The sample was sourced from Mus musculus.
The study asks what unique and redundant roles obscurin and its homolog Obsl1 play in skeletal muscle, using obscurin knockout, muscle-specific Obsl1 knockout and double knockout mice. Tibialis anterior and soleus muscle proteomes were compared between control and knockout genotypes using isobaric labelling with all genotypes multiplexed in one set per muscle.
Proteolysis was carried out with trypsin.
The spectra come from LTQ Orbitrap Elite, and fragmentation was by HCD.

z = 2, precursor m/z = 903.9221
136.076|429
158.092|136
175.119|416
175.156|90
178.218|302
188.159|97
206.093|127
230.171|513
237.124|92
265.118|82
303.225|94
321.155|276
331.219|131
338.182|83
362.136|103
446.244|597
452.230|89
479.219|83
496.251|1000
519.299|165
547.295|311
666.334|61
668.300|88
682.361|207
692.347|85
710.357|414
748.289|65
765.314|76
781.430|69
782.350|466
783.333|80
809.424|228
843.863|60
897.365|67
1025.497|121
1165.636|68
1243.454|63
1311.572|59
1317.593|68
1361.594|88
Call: (tmt)-TDTYVTDNGDGTYR (confidence 99%)
Formula: C73[13C]4H116N19[15N]O30
Calculated monoisotopic mass: 1805.8271 Da
Explained intensity: 83%
Bond coverage: 11 of 13
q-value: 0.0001
Protein: Filamin-C (Flnc, Q8VHX6)
Protein's organism: Mus musculus
Observed mass: 1805.830 Da
Order taken from the database: G9-D10, G11-T12
Explained peaks: 136.076 = imm Y; 158.092 = y(1)-NH3; 175.119 = y(1); 230.171 = whole tag; 237.124 = internal-TY-CO; 265.118 = internal-TY; 303.225 = a(1); 321.155 = y(2)-NH3; 331.219 = b(1); 338.182 = y(2); 446.244 = b(2); 479.219 = y(4)-NH3; 496.251 = y(4); 519.299 = a(3); 547.295 = b(3); 668.300 = y(6); 682.361 = a(4); 692.347 = b(4)-H2O; 710.357 = b(4); 765.314 = y(7)-NH3; 781.430 = a(5); 782.350 = y(7); 809.424 = b(5); 897.365 = y(8); 1025.497 = b(7); 1361.594 = y(12)